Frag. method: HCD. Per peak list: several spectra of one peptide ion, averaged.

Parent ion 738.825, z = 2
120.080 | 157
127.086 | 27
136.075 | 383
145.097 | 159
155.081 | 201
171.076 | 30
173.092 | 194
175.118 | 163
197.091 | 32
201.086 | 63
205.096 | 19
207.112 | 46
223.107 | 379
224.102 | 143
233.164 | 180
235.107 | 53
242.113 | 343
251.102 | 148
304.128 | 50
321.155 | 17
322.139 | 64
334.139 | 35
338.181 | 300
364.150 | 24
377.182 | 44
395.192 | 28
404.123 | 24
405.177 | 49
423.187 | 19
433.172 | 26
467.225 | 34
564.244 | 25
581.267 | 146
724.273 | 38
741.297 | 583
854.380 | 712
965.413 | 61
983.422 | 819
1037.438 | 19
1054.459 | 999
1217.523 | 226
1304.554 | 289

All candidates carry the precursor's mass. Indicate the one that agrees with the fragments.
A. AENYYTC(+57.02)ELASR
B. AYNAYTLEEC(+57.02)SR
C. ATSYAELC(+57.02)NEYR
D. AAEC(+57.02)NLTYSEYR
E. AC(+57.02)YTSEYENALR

C
Series b and y, matched ions: 2 for A, 2 for B, 12 for C, 3 for D and 1 for E.

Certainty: 99%
Peaks accounted for:
- y8, 1054.459
- y7, 983.422
- y6, 854.380
- y5, 741.297
- imm(Y), 136.075
- int(SY-CO), 223.107
- b3-H2O, 242.113
- y2, 338.181
- y10, 1304.554
- y9, 1217.523
- b2-H2O, 155.081
- b2, 173.092
- y1, 175.118
- a2, 145.097
- int(SY), 251.102
- y4, 581.267
- int(SYA), 322.139
- int(AE), 201.086
- y7-H2O, 965.413
- int(YA), 235.107
- int(SYA-H2O), 304.128
- b4-H2O, 405.177
- int(YA-CO), 207.112
- y5-NH3, 724.273
- y3, 467.225
- a4, 395.192
- y4-NH3, 564.244
- int(C(+57.02)NE), 404.123
- int(YAE), 364.150
- y8-NH3, 1037.438
- b4, 423.187
- y2-NH3, 321.155